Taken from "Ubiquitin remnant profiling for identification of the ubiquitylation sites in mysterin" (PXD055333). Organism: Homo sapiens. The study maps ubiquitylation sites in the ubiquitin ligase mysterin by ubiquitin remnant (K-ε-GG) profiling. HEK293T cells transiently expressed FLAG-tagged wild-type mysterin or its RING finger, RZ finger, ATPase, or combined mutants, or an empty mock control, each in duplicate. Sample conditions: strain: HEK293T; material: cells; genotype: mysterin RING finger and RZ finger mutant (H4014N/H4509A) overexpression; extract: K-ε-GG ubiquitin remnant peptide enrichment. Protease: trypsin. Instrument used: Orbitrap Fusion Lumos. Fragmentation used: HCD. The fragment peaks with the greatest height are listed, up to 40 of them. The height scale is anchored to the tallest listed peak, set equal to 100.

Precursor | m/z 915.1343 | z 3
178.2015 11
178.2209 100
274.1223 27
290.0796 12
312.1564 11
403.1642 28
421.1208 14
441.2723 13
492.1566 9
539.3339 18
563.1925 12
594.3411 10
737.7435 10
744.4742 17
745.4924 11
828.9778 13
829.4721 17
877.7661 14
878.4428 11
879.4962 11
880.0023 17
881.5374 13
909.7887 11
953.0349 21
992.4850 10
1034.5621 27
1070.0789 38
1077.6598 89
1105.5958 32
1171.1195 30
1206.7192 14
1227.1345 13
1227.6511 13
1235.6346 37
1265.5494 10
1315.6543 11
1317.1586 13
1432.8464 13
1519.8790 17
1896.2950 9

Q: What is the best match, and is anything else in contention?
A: IC(cam)EMAAYFTHSNLQPVHMILVLR, probability 99%

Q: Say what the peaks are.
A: b2 at 274.1223, int C(cam)E at 290.0796, b3 at 403.1642, int C(cam)EM at 421.1208, y7++ at 441.2723, int C(cam)EMA at 492.1566, y9++ at 539.3339, y6 at 744.4742, y14++ at 828.9778, y14++ iso1 at 829.4721, y15++ at 879.4962, y15++ iso1 at 880.0023, y7 at 881.5374, y16++ at 953.0349, y17++ at 1034.5621, y18++ at 1070.0789, y9 at 1077.6598, y19++ at 1105.5958, y20++ at 1171.1195, y21-NH3++ at 1227.1345, y21++ at 1235.6346, y22++ at 1315.6543, y12 at 1432.8464, y13 at 1519.8790

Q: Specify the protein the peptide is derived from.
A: Coatomer subunit alpha (COPA, P53621), residues 1084 to 1106.